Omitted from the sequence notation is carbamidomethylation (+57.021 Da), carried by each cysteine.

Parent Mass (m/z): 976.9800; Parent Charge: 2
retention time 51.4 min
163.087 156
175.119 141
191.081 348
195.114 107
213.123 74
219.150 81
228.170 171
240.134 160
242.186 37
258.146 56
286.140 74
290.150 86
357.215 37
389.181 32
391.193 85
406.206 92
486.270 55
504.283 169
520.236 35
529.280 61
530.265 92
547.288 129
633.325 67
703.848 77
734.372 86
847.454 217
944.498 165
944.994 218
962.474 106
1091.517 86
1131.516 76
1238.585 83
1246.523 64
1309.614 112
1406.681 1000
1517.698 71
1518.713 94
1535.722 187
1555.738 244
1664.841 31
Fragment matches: 175.119 [y1 +R], 391.193 [y3 +SE], 520.236 [y4 +E], 633.325 [y5 +L], 734.372 [y6 +T], 847.454 [y7 +I], 962.474 [y8 +D], 1091.517 [y9 +E], 1238.585 [y10 +F], 1309.614 [y11 +A], 1406.681 [y12 +P], 703.848 [y12 2+], 1535.722 [y13 +E], 191.081 [b1 +[Carbamyl]-F], 290.150 [b2 +V], 547.288 [b4 +KE], 1517.698 [y13-H2O], 529.280 [b4-H2O], 530.265 [b4-NH3], 163.087 [a1], 228.170 [internal VK], 240.134 [internal KE-H2O], 258.146 [internal KE], 357.215 [internal VKE], 1518.713 [y13-H2O isotope]
ID: [Carbamyl]-FVKEPAFEDITLESER
Reliability: 99%
Other contenders: none in contention
Mods: carbamylation on the N-terminus
Molecular formula: C87H133N21O30
Calculated mass: 1951.9527 Da
Precursor mass error: -3.7 ppm
Matched intensity: 71%
Bond coverage: 14 of 15
From protein: Pre-mRNA-processing factor 40 homolog A (PRPF40A, O75400)
Protein positions: 774-789
Precursor neutral mass: 1951.945 Da
Residues whose order the peaks leave open: S14-E15

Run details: Source organism: Homo sapiens. Sample conditions: material: lung tissue; clinical group: lung squamous cell carcinoma tumor; method: label-free LC-MS/MS, Q Exactive, basic reversed-phase fractionation; fraction: bRPLC fraction 12. The protein sample was treated with trypsin for digestion. Fragmentation technique: HCD.